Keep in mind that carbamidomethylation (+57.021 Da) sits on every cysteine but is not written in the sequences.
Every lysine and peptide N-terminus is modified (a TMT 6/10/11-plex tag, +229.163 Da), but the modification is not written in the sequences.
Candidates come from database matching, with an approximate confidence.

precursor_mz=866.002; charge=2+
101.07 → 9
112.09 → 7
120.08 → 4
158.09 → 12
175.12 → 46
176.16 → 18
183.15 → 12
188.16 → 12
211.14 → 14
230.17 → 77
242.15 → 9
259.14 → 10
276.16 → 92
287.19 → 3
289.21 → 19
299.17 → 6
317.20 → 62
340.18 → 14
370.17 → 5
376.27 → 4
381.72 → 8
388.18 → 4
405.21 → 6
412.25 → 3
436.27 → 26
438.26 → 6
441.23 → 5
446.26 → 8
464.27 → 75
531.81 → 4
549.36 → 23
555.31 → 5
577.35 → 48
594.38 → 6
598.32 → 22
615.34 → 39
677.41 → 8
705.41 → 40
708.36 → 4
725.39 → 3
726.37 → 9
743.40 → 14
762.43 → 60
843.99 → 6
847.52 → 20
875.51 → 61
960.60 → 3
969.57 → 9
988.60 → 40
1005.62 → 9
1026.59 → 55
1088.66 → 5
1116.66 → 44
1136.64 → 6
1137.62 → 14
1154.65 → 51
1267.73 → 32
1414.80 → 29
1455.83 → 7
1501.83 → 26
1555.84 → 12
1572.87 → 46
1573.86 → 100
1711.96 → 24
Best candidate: SFIQGIIQPLETR
Estimated confidence: very high, 99%
Formula: C76[13C]4H132N19[15N]O22 | Bond coverage: 11 of 12 | Taxon: Nematostella vectensis | Neutral mass: 1729.989 Da
Peak labels: 276.16 y2 | 230.17 intact tag | 464.27 b2 | 317.20 b1 | 875.51 b6 | 762.43 b5 | 1026.59 y9 | 1154.65 y10 | 577.35 b3 | 175.12 y1 | 1116.66 b8 | 705.41 b4 | 988.60 b7 | 615.34 y5 | 1267.73 y11 | 1414.80 y12 | 436.27 a2 | 549.36 a3 | 598.32 y5-NH3 | 847.52 a6 | 289.21 a1 | 340.18 int. PLE | 743.40 y6 | 1137.62 y10-NH3 | 211.14 int. PL | 158.09 y1-NH3 | 183.15 int. PL-CO | 259.14 y2-NH3 | 969.57 y8 | 101.07 imm. Q | 726.37 y6-NH3 | 242.15 int. IQ | 446.26 b2-H2O | 677.41 a4 | 1455.83 b11 | 112.09 imm. R-NH3 | 1136.64 y10-H2O | 405.21 y3 | 299.17 int. IQG | 441.23 int. PLET | 1088.66 a8 | 388.18 y3-NH3 | 120.08 imm. F | 960.60 a7 | 412.25 int. IQGI | 725.39 y6-H2O

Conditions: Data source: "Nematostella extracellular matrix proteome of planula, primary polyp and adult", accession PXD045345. Material from Nematostella vectensis was analysed. Sample conditions: material: decellularized mesoglea (extracellular matrix). Cleaved with trypsin. Spectra from Q Exactive.